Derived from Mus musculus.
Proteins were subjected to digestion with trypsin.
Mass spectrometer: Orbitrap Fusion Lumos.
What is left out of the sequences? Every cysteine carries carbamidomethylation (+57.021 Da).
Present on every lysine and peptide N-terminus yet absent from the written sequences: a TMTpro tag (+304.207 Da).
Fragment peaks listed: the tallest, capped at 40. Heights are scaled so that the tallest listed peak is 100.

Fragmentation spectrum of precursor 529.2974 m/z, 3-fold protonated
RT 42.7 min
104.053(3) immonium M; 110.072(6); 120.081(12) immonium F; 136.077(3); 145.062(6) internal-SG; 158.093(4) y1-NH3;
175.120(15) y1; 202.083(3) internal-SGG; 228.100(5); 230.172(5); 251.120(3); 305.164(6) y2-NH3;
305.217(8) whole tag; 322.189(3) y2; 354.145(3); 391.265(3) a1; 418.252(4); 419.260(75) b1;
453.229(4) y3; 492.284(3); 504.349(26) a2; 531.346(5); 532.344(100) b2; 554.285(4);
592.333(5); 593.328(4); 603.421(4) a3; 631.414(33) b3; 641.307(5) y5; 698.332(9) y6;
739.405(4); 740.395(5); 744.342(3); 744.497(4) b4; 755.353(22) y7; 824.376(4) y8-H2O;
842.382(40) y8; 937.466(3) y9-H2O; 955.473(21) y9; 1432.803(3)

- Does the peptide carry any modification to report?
  None.

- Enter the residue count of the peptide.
  Its length is 12 residues.

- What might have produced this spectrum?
  NIVLSGGSTMFR
Probability: 99%
Other candidates: none

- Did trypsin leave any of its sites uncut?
  Missed sites: 0.

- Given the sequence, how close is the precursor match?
  Taking 529.2946 as the calculated m/z, the error equals +5.4 ppm.